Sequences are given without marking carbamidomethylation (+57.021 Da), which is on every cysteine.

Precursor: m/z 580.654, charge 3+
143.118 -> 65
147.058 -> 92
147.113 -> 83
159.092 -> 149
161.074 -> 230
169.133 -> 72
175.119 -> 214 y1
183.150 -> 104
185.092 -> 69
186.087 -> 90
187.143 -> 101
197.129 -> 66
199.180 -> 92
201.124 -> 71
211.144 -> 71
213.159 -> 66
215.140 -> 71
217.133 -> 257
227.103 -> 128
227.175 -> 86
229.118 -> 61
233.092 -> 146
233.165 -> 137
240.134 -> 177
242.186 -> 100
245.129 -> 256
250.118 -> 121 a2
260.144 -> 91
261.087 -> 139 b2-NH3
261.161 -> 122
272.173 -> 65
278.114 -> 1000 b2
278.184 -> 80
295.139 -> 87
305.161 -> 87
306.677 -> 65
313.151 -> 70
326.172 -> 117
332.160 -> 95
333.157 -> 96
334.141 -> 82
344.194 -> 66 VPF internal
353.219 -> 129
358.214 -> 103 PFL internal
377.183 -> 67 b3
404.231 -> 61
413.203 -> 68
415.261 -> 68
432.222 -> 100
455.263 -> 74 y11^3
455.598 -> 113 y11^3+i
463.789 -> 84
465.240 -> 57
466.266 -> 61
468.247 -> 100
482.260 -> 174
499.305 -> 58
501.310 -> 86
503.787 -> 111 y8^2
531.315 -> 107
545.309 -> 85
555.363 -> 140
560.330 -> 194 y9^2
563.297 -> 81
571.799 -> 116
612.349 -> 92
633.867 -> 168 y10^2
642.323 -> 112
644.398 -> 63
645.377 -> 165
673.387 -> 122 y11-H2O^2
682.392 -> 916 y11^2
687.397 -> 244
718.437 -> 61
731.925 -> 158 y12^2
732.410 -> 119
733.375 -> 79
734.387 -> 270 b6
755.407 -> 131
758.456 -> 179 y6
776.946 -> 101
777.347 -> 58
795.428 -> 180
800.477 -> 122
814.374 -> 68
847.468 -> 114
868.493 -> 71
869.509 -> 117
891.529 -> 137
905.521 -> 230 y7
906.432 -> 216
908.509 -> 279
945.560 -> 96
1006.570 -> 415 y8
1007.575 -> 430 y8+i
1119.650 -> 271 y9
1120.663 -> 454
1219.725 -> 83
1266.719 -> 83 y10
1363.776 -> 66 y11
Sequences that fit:
1) YNVPFLTFINKLDR (prob. 0.99)
Cleavages seen: 8 of 13; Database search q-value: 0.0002; Organism: Homo sapiens; Residues whose order the peaks leave open: Y1-N2, I9-D13

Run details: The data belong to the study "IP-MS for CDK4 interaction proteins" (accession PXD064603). The sample is from Homo sapiens. Conditions of this sample: strain: HEK-293T; material: cells; genotype: Flag-CDK4 overexpression; treatment: anti-Flag immunoprecipitation; time: 48 h after transfection; extract: Flag M2-agarose pull-down, SDS-PAGE. The protease here was trypsin. Instrument: Orbitrap Fusion Lumos; fragmentation: HCD.